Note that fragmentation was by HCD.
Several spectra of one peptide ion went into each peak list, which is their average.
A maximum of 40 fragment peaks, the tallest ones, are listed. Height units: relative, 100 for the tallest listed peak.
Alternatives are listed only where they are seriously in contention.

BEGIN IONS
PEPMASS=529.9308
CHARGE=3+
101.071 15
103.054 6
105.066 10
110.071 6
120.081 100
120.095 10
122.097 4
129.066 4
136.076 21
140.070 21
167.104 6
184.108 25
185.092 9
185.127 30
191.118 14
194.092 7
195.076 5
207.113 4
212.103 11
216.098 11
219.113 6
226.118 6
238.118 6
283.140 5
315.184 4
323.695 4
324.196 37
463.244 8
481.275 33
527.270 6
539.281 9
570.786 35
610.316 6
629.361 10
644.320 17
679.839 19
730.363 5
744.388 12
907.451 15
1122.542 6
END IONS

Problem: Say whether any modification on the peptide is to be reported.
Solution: Yes. Modification entry: a heavy SILAC label on R9 and a heavy SILAC label on R13.

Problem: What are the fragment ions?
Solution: 185.127 = y1, 481.275 = y4, 324.196 = y5^2+, 463.244 = y7^2+, 527.270 = y8^2+, 570.786 = y9^2+, 644.320 = y10^2+, 679.839 = y11^2+, 730.363 = y12^2+, 212.103 = b2-18, 283.140 = b3-18, 101.071 = a1, 191.118 = AF-28 internal, 216.098 = SQ internal, 219.113 = AF internal, 226.118 = PQ internal, 120.081 = imm F, 136.076 = imm Y

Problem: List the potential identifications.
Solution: QTAFSQYDR[+10.0083]PQAR[+10.0083] (0.99)

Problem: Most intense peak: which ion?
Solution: You are looking at imm F at m/z 120.081, which corresponds to the immonium ion of phenylalanine.

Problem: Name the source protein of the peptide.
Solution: Bifunctional aldehyde-alcohol dehydrogenase AdhE (adhE, P0A9Q7), residues 760 to 772.

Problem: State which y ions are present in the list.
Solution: y1, y4, y5, y7, y8, y9, y10, y11 and y12.

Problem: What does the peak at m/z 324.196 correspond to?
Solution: The signal at m/z 324.196 is annotated y5^2+: the last 5 residues (RPQAR), charge 2+.